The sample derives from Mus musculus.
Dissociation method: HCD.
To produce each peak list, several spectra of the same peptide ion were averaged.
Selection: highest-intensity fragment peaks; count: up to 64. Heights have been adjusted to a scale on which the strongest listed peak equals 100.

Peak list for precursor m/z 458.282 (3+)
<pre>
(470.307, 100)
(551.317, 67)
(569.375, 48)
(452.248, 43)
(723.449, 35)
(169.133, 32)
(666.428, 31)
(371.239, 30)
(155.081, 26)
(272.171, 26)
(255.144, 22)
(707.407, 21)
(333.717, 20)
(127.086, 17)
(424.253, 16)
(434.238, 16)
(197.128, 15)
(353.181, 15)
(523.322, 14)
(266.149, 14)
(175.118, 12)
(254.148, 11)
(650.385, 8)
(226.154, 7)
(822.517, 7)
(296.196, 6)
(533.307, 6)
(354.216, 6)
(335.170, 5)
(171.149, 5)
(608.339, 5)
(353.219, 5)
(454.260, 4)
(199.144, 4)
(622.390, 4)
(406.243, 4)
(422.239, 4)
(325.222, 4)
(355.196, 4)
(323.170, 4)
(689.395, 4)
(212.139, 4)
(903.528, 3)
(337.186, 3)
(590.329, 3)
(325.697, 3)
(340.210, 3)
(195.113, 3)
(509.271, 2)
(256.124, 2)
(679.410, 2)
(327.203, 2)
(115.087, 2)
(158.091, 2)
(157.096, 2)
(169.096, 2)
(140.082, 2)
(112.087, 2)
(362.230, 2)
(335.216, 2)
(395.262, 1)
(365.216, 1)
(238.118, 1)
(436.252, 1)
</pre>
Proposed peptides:
1. PPASVVVGPVVVPR: confident
Assigned peaks:
112.087 → imm(R-NH3)
127.086 → int GP-CO
155.081 → int GP
157.096 → int VG
158.091 → y(1)-NH3
169.096 → int PA
169.133 → int PV-CO
171.149 → int VV-CO
175.118 → y(1)
195.113 → b(2)
197.128 → int PV
199.144 → int VV
238.118 → int PAS-H2O
254.148 → int VGP
255.144 → y(2)-NH3
256.124 → int PAS
266.149 → b(3)
272.171 → y(2)
296.196 → int PVV
333.717 → y(6)²⁺
335.170 → b(4)-H2O
353.181 → b(4)
353.219 → int VVGP
354.216 → y(3)-NH3
355.196 → int PASV
362.230 → y(7)²⁺
371.239 → y(3)
395.262 → int PVVV
424.253 → a(5)
434.238 → b(5)-H2O
452.248 → b(5)
454.260 → int PASVV
470.307 → y(4)
523.322 → a(6)
533.307 → b(6)-H2O
551.317 → b(6)
569.375 → y(5)
622.390 → a(7)
650.385 → b(7)
666.428 → y(6)
679.410 → a(8)
689.395 → b(8)-H2O
707.407 → b(8)
723.449 → y(7)
822.517 → y(8)
903.528 → b(10)